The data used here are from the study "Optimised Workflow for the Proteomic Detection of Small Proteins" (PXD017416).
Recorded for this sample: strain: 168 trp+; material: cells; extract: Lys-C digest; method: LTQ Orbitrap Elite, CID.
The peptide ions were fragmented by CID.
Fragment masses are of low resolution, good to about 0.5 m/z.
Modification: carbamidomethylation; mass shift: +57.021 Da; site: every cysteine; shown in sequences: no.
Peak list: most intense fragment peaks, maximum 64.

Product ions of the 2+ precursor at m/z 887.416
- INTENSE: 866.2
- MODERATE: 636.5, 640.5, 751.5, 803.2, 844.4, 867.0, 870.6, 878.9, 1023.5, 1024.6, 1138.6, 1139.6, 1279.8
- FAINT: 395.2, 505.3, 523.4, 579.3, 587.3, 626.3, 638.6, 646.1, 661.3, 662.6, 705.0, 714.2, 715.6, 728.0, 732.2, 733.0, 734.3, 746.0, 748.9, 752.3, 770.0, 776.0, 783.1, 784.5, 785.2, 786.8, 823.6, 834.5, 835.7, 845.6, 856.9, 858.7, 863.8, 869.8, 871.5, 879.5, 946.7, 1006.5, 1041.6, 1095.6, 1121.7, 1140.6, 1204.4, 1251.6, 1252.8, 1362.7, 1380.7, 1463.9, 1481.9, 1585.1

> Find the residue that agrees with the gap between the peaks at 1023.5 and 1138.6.
Observed 115.1, residue mass 115.0, matched to aspartate (D).

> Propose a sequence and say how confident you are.
[Carbamyl]-YAGAVRSCDDIQTFK - high, 90%

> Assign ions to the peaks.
{"395.2": "y3", "523.4": "y4", "636.5": "y5", "661.3": "b6", "748.9": "y13^2", "751.5": "y6", "752.3": "y6 isotope", "784.5": "y14^2", "866.2": "y7", "1006.5": "b9-NH3", "1023.5": "b9", "1095.6": "y9-H2O", "1138.6": "b10", "1139.6": "b10 isotope", "1362.7": "b12-NH3"}

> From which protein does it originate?
Glutamine synthetase (glnA, P12425), residues 201 to 215.

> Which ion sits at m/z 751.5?
The peak at m/z 751.5 belongs to y6, i.e. the last 6 residues (DIQTFK), charge 1+.